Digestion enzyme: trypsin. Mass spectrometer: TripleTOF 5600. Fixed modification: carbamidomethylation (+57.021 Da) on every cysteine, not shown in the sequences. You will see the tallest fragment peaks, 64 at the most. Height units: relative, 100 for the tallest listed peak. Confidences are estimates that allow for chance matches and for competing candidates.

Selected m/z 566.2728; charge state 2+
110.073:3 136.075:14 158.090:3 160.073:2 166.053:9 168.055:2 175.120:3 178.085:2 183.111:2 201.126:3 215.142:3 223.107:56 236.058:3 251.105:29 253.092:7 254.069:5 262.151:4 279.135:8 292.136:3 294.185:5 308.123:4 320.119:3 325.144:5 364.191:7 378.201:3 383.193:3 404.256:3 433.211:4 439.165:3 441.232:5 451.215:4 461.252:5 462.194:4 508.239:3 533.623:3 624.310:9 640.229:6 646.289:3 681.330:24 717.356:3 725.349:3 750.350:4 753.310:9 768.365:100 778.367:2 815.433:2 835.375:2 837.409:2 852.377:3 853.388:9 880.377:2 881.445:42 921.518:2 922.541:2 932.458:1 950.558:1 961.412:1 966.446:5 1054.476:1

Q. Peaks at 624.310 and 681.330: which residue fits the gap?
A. Between the peaks lies a gap of 57.020, matching glycine (G), for which the residue mass is 57.021.

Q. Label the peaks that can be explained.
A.
m/z 136.08: Y immonium
m/z 158.09: y1-NH3+
m/z 175.12: y1+
m/z 201.13: int IS
m/z 223.11: a2+
m/z 251.11: b2+
m/z 262.15: y2+
m/z 308.12: int SGY
m/z 364.19: b3+
m/z 433.21: b4-H2O+
m/z 441.23: y8++
m/z 451.22: b4+
m/z 461.25: y4+
m/z 508.24: b5+
m/z 624.31: y5+
m/z 681.33: y6+
m/z 750.35: y7-H2O+
m/z 768.37: y7+
m/z 852.38: b8-H2O+
m/z 853.39: b8-NH3+
m/z 881.45: y8+

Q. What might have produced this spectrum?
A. {"SYISGYQASR": 0.99}

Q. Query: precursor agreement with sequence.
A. Theory gives m/z 566.2751; the error is then -4.1 ppm.